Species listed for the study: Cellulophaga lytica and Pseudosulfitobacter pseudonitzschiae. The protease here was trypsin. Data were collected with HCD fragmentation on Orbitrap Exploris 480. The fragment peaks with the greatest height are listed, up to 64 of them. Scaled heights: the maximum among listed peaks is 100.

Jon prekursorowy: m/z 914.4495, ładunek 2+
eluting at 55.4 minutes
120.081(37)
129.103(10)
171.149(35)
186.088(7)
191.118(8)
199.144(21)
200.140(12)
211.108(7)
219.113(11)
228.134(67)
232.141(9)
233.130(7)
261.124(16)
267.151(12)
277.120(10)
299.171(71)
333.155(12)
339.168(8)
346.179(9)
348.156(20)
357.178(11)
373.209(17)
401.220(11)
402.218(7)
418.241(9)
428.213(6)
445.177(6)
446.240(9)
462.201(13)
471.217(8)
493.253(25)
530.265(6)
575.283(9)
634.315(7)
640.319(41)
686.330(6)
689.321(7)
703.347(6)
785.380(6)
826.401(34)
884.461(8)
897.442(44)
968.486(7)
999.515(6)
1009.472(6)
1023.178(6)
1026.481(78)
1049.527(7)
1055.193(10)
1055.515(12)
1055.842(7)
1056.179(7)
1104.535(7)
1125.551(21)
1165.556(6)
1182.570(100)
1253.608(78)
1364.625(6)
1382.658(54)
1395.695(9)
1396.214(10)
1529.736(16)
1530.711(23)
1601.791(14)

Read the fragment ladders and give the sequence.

Precursor m/z 914.4495 at 2+ works out to 1826.884 Da neutral mass.

Take water plus a proton (19.018) as the start and read the y series from the C-terminus:
y2 232.141: +213.123 = a gap, perhaps G + R, or N + V
y4 493.253: +261.112 = a gap, perhaps F + N
y5 640.319: +147.066 = F
y6 826.401: +186.082 = W
y7 897.442: +71.041 = A
y8 1026.481: +129.039 = E
y9 1125.551: +99.070 = V
y10 1182.570: +57.019 = G
y11 1253.608: +71.038 = A
y12 1382.658: +129.050 = E
How far from the last y ion to MH+? 445.23 = an unread stretch

b ions in order from the N-terminus, measured from a proton (1.007):
b2 228.134: +227.127 = a gap, perhaps A + R, or L/I + N, or Q + V
b3 299.171: +71.037 = A
b4 446.240: +147.069 = F
b5 575.283: +129.043 = E
b? 703.347: +128.064 = a gap, perhaps Q, or A + G

Combined: {227.127}AFEAGVEAWF{261.112}{213.123}. These steps give only the mass of each gap.

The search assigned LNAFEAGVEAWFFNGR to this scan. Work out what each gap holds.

Gap 227.127 -> LN (227.127)
Gap 261.112 -> FN (261.111)
Gap 213.123 -> GR (213.123)
Peptide mass: 1826.874 Da (calculated).

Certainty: 0.99
Annotated peaks:
m/z 1182.570: y10+
m/z 1026.481: y8+
m/z 1253.608: y11+
m/z 299.171: b3+
m/z 228.134: b2+
m/z 1382.658: y12+
m/z 897.442: y7+
m/z 640.319: y5+
m/z 120.081: Imm-F
m/z 826.401: y6+
m/z 493.253: y4+
m/z 1125.551: y9+
m/z 348.156: int. AFE
m/z 462.201: int. NAFE
m/z 333.155: int. NAF
m/z 200.140: a2+
m/z 219.113: int. AF
m/z 357.178: int. EAGV
m/z 277.120: int. FE
m/z 232.141: y2+
m/z 575.283: b5+
m/z 446.240: b4+
m/z 191.118: int. AF-CO
m/z 186.088: int. NA
m/z 211.108: b2-NH3+
m/z 1165.556: y10-NH3+
m/z 785.380: b8-NH3+
m/z 703.347: b7+